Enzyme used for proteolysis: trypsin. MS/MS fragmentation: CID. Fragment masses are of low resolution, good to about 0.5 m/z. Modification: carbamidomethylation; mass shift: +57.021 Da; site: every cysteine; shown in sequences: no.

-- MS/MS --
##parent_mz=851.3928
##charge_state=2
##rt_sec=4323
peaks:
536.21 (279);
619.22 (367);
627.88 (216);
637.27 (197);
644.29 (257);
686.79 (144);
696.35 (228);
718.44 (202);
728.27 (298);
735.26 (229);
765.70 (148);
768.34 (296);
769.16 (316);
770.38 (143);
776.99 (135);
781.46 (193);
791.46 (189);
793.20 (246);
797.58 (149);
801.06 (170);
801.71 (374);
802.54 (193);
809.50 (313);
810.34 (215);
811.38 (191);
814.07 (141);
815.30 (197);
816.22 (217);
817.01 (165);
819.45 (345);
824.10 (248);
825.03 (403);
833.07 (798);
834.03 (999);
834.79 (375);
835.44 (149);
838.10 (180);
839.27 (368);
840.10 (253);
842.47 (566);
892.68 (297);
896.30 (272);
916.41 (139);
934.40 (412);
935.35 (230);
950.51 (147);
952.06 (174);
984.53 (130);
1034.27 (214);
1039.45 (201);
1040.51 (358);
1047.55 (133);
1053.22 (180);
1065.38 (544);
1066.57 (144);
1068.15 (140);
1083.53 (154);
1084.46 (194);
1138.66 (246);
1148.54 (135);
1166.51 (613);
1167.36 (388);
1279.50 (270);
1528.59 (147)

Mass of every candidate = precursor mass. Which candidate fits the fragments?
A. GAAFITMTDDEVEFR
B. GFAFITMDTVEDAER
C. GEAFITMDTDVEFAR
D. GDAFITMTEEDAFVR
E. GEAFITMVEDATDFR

B (GFAFITMDTVEDAER). Matched ions (b and y): 1 for A, 12 for B, 3 for C, 1 for D and 3 for E.

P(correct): 99%
Matched peaks: 536.21 -> b5; 619.22 -> y5; 637.27 -> b6; 718.44 -> y6; 768.34 -> b7; 819.45 -> y7; 842.47 -> precursor-H2O++; 916.41 -> y8-H2O; 934.40 -> y8; 935.35 -> y8 M+1; 984.53 -> b9; 1065.38 -> y9; 1066.57 -> y9 M+1; 1083.53 -> b10; 1166.51 -> y10; 1167.36 -> y10 M+1; 1279.50 -> y11